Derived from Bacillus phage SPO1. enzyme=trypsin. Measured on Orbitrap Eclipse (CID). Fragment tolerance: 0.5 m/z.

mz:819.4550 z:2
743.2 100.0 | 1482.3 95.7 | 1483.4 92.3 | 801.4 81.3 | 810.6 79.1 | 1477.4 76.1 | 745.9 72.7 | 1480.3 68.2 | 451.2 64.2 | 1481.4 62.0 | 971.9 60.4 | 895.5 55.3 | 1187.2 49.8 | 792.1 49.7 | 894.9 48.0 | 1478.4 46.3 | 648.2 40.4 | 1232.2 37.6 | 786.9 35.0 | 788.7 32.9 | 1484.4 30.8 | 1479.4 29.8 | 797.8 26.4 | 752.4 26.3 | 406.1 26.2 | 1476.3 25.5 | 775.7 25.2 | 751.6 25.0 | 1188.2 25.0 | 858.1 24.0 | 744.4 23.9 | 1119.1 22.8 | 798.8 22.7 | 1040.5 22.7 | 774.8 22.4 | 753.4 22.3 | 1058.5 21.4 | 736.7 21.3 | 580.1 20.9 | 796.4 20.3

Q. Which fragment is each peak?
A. 743.2 = y3, 810.6 = p-H2O++, 451.2 = y1, 895.5 = b5, 1187.2 = b7, 1232.2 = y7, 752.4 = a4, 406.1 = b1, 1188.2 = b7 iso1, 858.1 = y4, 744.4 = y3 iso1, 1119.1 = y6, 1040.5 = b6-H2O, 1058.5 = b6, 580.1 = y2

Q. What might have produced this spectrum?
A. [+304.2071]-TLNFDYEK[+304.2071] (prob. 0.99)

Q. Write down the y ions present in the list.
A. y1, y2, y3, y4, y6 and y7.

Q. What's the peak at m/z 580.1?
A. At m/z 580.1: y2, corresponding to the last 2 residues (EK), charge 1+.